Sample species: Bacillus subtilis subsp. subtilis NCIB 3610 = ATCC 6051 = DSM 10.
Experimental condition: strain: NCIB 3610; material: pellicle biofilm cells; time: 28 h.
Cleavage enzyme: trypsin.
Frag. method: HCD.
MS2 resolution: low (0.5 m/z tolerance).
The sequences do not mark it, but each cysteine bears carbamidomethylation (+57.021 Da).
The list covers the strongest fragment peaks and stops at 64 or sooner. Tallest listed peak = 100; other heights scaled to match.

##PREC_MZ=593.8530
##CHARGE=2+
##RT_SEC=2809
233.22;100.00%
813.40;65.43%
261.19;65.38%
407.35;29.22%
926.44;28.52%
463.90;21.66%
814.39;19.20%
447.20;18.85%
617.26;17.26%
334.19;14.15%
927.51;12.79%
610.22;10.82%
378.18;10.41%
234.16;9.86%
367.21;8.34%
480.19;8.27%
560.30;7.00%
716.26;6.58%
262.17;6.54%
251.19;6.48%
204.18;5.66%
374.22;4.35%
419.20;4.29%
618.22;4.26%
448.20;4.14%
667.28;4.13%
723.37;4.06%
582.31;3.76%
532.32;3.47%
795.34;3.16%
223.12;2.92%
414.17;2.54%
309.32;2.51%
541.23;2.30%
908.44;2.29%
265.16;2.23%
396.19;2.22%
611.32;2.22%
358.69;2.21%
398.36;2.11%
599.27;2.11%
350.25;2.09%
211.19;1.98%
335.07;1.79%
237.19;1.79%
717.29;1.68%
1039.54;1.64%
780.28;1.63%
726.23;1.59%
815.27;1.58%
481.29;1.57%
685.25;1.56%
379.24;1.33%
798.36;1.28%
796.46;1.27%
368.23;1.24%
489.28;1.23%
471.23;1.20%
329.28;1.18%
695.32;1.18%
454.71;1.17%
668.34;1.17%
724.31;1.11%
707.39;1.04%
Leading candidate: FILPVHLYGK 0.99
Mods: none; Chemical formula: C60H91N13O12; Precursor error: +0.4 ppm; Intensity explained: 73%; Backbone bonds with an ion: 7 of 9; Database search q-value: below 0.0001; Protein: 3-oxo-glucose-6-phosphate:glutamate aminotransferase (ntdA, O07566); Protein positions: 192-201; Neutral mass: 1185.691 Da; Residues whose order the peaks leave open: F1-I2, G9-K10
What each peak is: 204.18 [y2+], 367.21 [y3+], 480.19 [y4+], 617.26 [y5+], 309.32 [y5++], 716.26 [y6+], 358.69 [y6++], 813.40 [y7+], 407.35 [y7++], 926.44 [y8+], 463.90 [y8++], 261.19 [b2+], 374.22 [b3+], 599.27 [y5-H2O+], 795.34 [y7-H2O+], 908.44 [y8-H2O+], 233.22 [a2+], 368.23 [y3+ isotope], 481.29 [y4+ isotope], 618.22 [y5+ isotope], 717.29 [y6+ isotope], 814.39 [y7+ isotope], 927.51 [y8+ isotope]